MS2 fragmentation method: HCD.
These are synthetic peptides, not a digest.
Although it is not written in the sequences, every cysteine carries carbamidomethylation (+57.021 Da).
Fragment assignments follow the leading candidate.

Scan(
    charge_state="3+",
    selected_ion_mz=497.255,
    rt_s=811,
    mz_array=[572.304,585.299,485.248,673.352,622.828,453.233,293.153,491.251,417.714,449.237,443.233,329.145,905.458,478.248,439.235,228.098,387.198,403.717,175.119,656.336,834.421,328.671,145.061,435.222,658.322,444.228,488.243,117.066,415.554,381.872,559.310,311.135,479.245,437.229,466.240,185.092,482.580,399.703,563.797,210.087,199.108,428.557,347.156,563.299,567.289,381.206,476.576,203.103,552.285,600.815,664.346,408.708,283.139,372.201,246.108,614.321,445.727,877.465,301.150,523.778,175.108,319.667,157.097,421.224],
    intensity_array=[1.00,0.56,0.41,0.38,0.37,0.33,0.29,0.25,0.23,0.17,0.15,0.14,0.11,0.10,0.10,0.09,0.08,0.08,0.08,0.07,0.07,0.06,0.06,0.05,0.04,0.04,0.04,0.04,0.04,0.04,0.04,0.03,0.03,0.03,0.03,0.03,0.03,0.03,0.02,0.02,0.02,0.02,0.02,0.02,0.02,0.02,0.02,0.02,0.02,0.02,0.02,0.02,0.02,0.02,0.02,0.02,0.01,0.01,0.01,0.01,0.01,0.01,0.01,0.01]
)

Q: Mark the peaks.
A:
| m/z | ion |
|---|---|
| 175.12 | y1 +R |
| 387.20 | y3 +PD |
| 488.24 | y4 +T |
| 585.30 | y5 +P |
| 293.15 | y5^2+ |
| 656.34 | y6 +A |
| 328.67 | y6^2+ |
| 445.73 | y8^2+ +PH |
| 523.78 | y9^2+ +R |
| 572.30 | y10^2+ +P |
| 622.83 | y11^2+ +T |
| 415.55 | y11^3+ |
| 673.35 | y12^2+ +T |
| 449.24 | y12^3+ |
| 478.25 | y13^3+ +S |
| 145.06 | b2 +GS |
| 246.11 | b3 +T |
| 347.16 | b4 +T |
| 834.42 | b8 |
| 417.71 | b8^2+ |
| 905.46 | b9 +A |
| 453.23 | b9^2+ |
| 552.29 | b11^2+ +PT |
| 658.32 | b13^2+ +PD |
| 567.29 | y5-H2O |
| 319.67 | y6-H2O^2+ |
| 563.30 | y10-H2O^2+ |
| 664.35 | y12-H2O^2+ |
| 228.10 | b3-H2O |
| 329.15 | b4-H2O |
| 408.71 | b8-H2O^2+ |
| 444.23 | b9-H2O^2+ |
| 117.07 | a2 |
| 877.47 | a9 |
| 491.25 | precursor-H2O^3+ |
| 175.11 | internal-TT-CO |
| 185.09 | internal-TT-H2O |
| 199.11 | internal-TP |
| 203.10 | internal-TT |
| 559.31 | internal-PRPHA |
| 563.80 | y10-H2O^2+ M+1 |

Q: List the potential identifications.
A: GSTTPRPHAPTPDR (0.99)